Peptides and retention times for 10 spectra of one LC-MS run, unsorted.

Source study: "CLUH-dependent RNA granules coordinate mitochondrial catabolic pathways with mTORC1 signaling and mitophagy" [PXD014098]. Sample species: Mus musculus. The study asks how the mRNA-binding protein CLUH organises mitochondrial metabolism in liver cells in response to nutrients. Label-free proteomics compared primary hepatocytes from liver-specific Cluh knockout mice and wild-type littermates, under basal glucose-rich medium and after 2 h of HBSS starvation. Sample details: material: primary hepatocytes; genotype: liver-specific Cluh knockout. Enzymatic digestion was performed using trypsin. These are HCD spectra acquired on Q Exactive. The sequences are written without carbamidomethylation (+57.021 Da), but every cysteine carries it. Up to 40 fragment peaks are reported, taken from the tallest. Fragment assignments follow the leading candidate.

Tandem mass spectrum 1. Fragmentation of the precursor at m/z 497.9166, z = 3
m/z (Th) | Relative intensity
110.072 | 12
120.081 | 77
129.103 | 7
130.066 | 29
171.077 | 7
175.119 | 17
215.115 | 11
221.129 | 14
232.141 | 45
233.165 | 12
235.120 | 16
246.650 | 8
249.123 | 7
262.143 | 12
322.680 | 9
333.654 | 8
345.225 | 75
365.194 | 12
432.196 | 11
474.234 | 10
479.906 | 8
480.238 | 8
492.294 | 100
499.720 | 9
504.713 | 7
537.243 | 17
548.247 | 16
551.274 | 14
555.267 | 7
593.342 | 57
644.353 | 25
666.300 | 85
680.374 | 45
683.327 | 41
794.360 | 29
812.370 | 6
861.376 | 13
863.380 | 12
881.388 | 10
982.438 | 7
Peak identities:
120.081  F immonium
175.119  y1
215.115  y2-NH3
221.129  internal-TF-CO
232.141  y2
246.650  y4^2
249.123  internal-TF
333.654  b5-H2O^2
345.225  y3
365.194  b3-H2O
492.294  y4
551.274  b4-H2O
555.267  internal-PRWD
593.342  y5
666.300  b5-H2O
680.374  y6
683.327  internal-PRWDQ
794.360  b6-H2O
812.370  b6
881.388  b7-H2O
982.438  b8-H2O
Possible sequences:
1) EPRWDQSTFIGR [85%]
2) EPRWDQSTFLGR [15%]
Recorded at 96.0 min

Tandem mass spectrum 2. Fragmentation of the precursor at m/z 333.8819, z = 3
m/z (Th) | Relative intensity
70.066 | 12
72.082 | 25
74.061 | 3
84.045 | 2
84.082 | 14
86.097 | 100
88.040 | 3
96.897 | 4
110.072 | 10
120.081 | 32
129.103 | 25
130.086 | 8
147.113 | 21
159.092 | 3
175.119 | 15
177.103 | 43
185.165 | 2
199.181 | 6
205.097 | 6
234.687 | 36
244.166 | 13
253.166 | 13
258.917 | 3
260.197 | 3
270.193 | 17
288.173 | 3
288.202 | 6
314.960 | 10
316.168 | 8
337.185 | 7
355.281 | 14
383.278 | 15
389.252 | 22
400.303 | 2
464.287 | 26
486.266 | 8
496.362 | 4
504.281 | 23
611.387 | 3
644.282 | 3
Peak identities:
74.061  T immonium
86.097  L/I immonium
88.040  D immonium
175.119  y1
253.166  b2-NH3
270.193  b2
288.202  y2
355.281  a3
383.278  b3
389.252  y3
486.266  y4-H2O
496.362  b4
504.281  y4
611.387  b5
Possible sequences:
1) LRLIDTLR [99%]
Recorded at 97.2 min

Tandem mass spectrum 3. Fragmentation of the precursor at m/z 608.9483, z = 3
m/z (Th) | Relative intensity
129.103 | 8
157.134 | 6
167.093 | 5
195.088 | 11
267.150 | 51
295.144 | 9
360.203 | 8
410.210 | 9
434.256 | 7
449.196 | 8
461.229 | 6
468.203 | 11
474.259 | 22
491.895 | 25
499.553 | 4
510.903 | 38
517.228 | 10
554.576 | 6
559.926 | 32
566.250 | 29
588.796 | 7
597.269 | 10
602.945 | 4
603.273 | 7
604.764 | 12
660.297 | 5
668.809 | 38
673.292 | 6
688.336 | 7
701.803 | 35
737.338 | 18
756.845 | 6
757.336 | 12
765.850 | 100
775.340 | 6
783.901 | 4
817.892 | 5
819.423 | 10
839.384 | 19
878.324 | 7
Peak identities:
129.103  y1-H2O
167.093  internal-GH-CO
195.088  internal-GH
267.150  a2
295.144  b2
360.203  y5^2
434.256  y3
474.259  y7^2
491.895  y11^3
510.903  y12^3
559.926  y13^3
588.796  y9^2
602.945  precursor-H2O^3
603.273  precursor-NH3^3
660.297  y10-NH3^2
668.809  y10^2
737.338  y11^2
756.845  y12-H2O^2
757.336  y12-NH3^2
765.850  y12^2
839.384  y13^2
878.324  b7
Possible sequences:
1) FFGHCNDLDREMRK [99%]
Recorded at 62.6 min

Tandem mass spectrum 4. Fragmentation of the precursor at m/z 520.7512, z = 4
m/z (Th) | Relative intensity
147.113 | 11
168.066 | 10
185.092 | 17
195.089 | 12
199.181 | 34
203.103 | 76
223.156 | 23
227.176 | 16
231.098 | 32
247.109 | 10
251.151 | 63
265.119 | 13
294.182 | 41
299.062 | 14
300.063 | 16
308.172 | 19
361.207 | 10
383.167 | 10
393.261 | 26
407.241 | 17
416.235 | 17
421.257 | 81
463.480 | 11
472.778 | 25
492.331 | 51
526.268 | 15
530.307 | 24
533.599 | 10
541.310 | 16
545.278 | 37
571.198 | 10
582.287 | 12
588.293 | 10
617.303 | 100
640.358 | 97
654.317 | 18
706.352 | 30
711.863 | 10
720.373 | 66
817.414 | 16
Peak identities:
195.089  internal-GH
203.103  a2
223.156  internal-HI-CO
231.098  b2
251.151  internal-HI
361.207  y9^3
416.235  y7^2
421.257  internal-HIAV
472.778  y8^2
526.268  y13^3
541.310  y9^2
545.278  y14^3
588.293  y15^3
617.303  y16^3
640.358  y11^2
711.863  y12-NH3^2
720.373  y12^2
817.414  y14^2
Possible sequences:
1) TESEGHCPTHIAVLCRGR [99%]
Recorded at 50.9 min

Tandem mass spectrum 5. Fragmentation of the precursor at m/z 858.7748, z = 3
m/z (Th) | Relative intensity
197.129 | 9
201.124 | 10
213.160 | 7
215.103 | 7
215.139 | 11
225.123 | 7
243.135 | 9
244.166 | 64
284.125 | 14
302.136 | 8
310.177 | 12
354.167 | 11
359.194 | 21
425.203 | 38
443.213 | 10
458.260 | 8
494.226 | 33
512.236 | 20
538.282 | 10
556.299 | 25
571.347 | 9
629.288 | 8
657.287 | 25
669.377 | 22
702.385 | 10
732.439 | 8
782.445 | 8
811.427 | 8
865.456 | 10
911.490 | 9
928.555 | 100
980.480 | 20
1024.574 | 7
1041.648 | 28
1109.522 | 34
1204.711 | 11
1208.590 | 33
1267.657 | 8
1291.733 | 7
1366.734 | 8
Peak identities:
213.160  internal-LV
215.103  internal-VD
215.139  a2
225.123  b2-H2O
243.135  b2
244.166  y2
354.167  b3-H2O
359.194  y3
425.203  b4-H2O
443.213  b4
458.260  y4
556.299  b5
571.347  y5
702.385  y6
865.456  y7
911.490  b8
980.480  y8
1024.574  b9
1109.522  y9
1208.590  y10
1267.657  b11
1366.734  b12
Possible sequences:
1) ELEALIQNLENVVEDYMLVDPK [99%]
Recorded at 228.5 min

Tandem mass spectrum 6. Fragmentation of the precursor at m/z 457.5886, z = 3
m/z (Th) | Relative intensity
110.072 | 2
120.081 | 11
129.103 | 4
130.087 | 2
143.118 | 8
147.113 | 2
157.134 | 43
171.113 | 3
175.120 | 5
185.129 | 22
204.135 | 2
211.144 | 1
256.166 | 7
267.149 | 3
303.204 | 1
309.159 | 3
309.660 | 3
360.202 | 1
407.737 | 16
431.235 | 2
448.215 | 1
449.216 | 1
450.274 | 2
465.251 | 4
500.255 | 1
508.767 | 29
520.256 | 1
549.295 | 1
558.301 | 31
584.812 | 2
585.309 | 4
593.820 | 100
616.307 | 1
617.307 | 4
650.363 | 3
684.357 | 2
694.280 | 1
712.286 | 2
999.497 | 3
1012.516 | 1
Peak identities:
143.118  internal-AV-CO
157.134  a2
171.113  internal-AV
175.120  y1
185.129  b2
256.166  b3
360.202  y3
407.737  y7^2
431.235  y4
465.251  y8^2
500.255  y9-NH3^2
508.767  y9^2
549.295  y10-H2O^2
558.301  y10^2
584.812  y11-H2O^2
585.309  y11-NH3^2
593.820  y11^2
650.363  y12^2
684.357  y6-NH3
999.497  y9-NH3
Possible sequences:
1) ALAVSDLNRAGQR [99%]
Recorded at 62.5 min

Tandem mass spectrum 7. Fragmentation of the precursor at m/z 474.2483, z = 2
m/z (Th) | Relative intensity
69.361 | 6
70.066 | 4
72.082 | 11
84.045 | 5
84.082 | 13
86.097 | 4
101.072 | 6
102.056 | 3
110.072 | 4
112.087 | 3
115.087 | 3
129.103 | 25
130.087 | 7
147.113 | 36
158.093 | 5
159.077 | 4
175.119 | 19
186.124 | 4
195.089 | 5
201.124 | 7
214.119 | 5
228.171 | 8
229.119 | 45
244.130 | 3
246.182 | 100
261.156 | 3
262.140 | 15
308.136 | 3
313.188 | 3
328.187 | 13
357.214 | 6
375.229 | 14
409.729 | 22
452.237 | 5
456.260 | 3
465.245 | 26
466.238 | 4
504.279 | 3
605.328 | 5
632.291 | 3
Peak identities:
72.082  V immonium
84.045  E-H2O immonium
102.056  a1
112.087  R-NH3 immonium
158.093  y1-NH3
159.077  a2
175.119  y1
244.130  y4-NH3^2
409.729  y7^2
465.245  precursor-H2O^2
504.279  y4
605.328  y5
Possible sequences:
1) EGRTETVR [99%]
Recorded at 10.0 min

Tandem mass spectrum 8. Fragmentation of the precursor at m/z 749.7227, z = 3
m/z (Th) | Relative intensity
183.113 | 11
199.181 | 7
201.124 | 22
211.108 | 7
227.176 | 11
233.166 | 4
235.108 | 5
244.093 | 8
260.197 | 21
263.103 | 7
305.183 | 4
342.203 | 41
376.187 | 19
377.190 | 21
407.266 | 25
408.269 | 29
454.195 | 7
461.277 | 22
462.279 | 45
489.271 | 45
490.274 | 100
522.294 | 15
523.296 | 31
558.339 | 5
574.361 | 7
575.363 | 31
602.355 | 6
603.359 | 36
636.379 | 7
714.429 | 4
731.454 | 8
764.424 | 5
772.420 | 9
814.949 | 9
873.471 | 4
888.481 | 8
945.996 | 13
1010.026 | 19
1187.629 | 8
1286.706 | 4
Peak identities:
201.124  a2
211.108  b2-H2O
305.183  y3
454.195  b5-H2O
764.424  y14^2
772.420  y7
814.949  y15^2
873.471  y8
888.481  y16^2
945.996  y17^2
1010.026  y19^2
1187.629  y11
1286.706  y12
Possible sequences:
1) EVGADFTIQVGKETPQEIASK [99%]
Recorded at 124.1 min

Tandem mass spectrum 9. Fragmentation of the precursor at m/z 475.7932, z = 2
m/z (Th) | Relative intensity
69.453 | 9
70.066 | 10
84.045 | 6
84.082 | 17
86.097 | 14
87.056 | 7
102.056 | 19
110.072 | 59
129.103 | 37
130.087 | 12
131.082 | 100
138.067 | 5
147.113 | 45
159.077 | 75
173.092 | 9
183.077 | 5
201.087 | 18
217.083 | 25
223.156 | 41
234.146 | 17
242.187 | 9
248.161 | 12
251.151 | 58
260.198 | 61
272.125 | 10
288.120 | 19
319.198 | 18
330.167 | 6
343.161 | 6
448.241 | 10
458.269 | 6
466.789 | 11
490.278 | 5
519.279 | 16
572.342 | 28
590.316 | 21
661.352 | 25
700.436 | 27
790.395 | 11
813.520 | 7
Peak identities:
70.066  P immonium
84.045  Q-NH3 immonium
84.082  K-NH3 immonium
86.097  L/I immonium
110.072  H immonium
129.103  y1-H2O
130.087  y1-NH3
147.113  y1
223.156  a2
234.146  y2
251.151  b2
466.789  precursor-H2O^2
572.342  y5
700.436  y6
813.520  y7
Possible sequences:
1) HLKPLQSK [99%]
Looks chimeric with: SAEAAAEATK [z=2] - b2 159.077, y2 248.161, b3 288.120, y3 319.198, y4 448.241, y5 519.279, y6 590.316, y7 661.352, y8 790.395
Recorded at 13.8 min

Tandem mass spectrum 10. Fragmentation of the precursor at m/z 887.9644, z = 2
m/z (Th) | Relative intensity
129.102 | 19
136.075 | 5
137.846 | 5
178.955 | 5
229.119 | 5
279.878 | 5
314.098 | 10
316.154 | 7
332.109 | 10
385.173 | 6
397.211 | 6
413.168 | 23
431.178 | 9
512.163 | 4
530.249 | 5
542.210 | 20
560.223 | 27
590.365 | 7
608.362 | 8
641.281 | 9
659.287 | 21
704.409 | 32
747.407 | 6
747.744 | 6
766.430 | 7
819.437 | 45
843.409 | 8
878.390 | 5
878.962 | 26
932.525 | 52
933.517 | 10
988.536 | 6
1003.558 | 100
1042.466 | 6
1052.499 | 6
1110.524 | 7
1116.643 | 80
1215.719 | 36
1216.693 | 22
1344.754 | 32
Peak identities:
129.102  y1-H2O
229.119  internal-VE
314.098  b3-H2O
316.154  internal-SVE
332.109  b3
413.168  b4-H2O
431.178  b4
542.210  b5-H2O
560.223  b5
590.365  y5
608.362  y11^2
641.281  b6-H2O
659.287  b6
704.409  y6
819.437  y7
843.409  b8
878.962  precursor-H2O^2
932.525  y8
1003.558  y9
1116.643  y10
1215.719  y11
1344.754  y12
Possible sequences:
1) EDSVEVLAIDNTSVRK [99%]
Recorded at 102.1 min